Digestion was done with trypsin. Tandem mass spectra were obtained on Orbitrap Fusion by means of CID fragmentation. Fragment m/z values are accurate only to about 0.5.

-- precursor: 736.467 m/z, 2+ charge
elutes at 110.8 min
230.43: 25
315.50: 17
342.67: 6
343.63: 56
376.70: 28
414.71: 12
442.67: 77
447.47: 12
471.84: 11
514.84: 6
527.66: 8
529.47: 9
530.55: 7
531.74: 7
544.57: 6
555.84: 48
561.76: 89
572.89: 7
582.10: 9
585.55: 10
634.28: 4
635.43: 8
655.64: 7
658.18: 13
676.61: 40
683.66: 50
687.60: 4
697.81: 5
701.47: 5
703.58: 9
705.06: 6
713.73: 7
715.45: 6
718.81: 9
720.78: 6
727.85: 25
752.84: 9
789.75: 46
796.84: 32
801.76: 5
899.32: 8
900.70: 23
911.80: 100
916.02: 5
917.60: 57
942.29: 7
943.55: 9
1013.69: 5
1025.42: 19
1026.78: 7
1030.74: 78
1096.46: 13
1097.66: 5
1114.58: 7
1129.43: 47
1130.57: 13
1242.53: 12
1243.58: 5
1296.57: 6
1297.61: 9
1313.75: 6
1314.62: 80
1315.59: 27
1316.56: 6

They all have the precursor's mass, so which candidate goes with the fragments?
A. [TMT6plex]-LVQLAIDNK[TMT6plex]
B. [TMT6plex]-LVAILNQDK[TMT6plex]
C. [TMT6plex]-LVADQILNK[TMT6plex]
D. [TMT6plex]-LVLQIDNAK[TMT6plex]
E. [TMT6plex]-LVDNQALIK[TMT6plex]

Option D. A count of matched b and y ions gives 9 for A, 6 for B, 6 for C, 16 for D and 8 for E.

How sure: 0.99
Labelled peaks: 911.80 (b6) | 561.76 (y3) | 1030.74 (y7) | 442.67 (b2) | 917.60 (y6) | 343.63 (b1) | 683.66 (b4) | 555.84 (b3) | 789.75 (y5) | 676.61 (y4) | 796.84 (b5) | 376.70 (y1) | 727.85 (parent-18^2+) | 900.70 (y6-17) | 315.50 (a1) | 447.47 (y2) | 414.71 (a2) | 527.66 (a3) | 655.64 (a4) | 544.57 (y3-17) | 1013.69 (y7-17)